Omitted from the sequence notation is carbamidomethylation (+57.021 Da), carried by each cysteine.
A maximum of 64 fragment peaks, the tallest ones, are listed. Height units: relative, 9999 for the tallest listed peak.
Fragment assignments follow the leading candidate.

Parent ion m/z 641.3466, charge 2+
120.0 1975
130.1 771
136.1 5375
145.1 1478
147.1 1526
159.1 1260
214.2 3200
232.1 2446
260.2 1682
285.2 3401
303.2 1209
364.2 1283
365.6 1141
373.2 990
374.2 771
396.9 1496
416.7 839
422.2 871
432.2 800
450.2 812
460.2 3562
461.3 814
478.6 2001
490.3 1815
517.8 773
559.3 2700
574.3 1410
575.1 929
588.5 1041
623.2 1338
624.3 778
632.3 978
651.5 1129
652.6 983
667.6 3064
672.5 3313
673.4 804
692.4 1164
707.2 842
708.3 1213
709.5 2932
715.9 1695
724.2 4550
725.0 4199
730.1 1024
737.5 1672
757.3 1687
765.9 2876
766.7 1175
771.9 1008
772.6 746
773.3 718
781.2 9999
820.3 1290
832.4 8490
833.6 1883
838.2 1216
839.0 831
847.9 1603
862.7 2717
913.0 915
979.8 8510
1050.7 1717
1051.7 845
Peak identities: y(1) +K (147.1) | y(2) +L (260.2) | y(3) +I (373.2) | y(4) +S (460.2) | y(5) +V (559.3) | y(6) +L (672.5) | y(7) +C (832.4) | y(7)++ (416.7) | y(8) +F (979.8) | y(8)++ (490.3) | y(9) +A (1050.7) | b(2) +SG (145.1) | b(3) +S (232.1) | b(4) +A (303.2) | b(5) +F (450.2) | y(1)-NH3 (130.1) | b(3)-H2O (214.2) | b(4)-H2O (285.2) | b(5)-H2O (432.2) | a(5) (422.2) | precursor-H2O++ (632.3) | Imm-F (120.0) | y(4) iso1 (461.3) | y(6) iso1 (673.4) | y(7) iso1 (833.6) | y(9) iso1 (1051.7)
Potential peptides:
1. SGSAFCLVSILK: 0.99
Elemental formula: C57H96N14O17S; Theoretical neutral mass: 1280.6799 Da; Precursor error: -0.9 ppm; Bond coverage: 10 of 11; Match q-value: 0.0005; From protein: Protein FAM117B (FAM117B, Q6P1L5); Protein positions: 508-519; Species: Homo sapiens; Measured neutral mass: 1280.679 Da; Order taken from the database: S1-G2

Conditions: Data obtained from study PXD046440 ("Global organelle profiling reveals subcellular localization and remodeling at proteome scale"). The study's record names Homo sapiens and Human coronavirus OC43. The sample: strain: HEK293; material: cells. The peptides result from digestion with trypsin. These are HCD spectra acquired on Orbitrap Fusion Lumos. Low-resolution MS/MS; allow 0.5 m/z on fragment masses.